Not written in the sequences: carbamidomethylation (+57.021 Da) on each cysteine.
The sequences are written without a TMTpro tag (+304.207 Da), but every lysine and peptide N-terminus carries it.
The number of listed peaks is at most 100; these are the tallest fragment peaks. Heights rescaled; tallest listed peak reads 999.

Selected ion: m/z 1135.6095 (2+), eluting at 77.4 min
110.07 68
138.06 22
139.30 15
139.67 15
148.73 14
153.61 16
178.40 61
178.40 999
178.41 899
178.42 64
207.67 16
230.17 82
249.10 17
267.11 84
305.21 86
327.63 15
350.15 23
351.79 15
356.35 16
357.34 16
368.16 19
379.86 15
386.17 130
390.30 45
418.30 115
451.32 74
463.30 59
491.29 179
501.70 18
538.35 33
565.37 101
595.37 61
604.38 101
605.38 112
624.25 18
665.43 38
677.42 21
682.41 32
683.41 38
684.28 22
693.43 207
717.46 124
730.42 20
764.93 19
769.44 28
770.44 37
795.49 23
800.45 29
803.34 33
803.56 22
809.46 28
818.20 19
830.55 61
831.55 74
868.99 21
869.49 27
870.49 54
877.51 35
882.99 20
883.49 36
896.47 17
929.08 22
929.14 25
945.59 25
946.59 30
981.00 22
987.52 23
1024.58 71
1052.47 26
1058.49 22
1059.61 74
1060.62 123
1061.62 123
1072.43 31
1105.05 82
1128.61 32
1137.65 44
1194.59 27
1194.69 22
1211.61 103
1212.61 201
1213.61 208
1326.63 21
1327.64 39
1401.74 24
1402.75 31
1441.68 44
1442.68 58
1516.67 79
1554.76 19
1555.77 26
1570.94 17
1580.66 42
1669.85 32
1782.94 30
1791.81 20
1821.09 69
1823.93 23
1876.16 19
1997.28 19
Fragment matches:
whole tag: 305.21
y1: 451.32
a1: 463.30
b1: 491.29
y2: 538.35
y3: 595.37
b2: 604.38
y4: 682.41
b3: 717.46
y5: 769.44
b4: 830.55
y6: 870.49
b6: 1059.61
y9-17: 1194.59
y9: 1211.61
y10: 1326.63
Candidates:
#1 WLLLNDPEDTSSGSK	0.99
PTMs: only the fixed ones
Calculated monoisotopic mass: 2269.2087 Da
Precursor error: -1.9 ppm
Intensity explained: 17%
Backbone bonds with an ion: 12 of 14
From protein: Myoferlin (MYOF, Q9NZM1)
Position in protein: 299-313
Species: Homo sapiens
Precursor neutral mass: 2269.204 Da
Stretches of unproven order: P7-D9

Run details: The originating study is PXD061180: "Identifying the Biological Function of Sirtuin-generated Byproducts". The sample analysed here came from Homo sapiens. Sample details: strain: HCT116; material: cell lysate; extract: soluble fraction after 48-58 °C heat gradient; multiplexed treatments: water control, O-acetyl-ADP-ribose, ADP-ribose, nicotinamide, NAD, AMP (1 mM each). Proteins were cut into peptides with trypsin. Instrument: Orbitrap Fusion Lumos, HCD.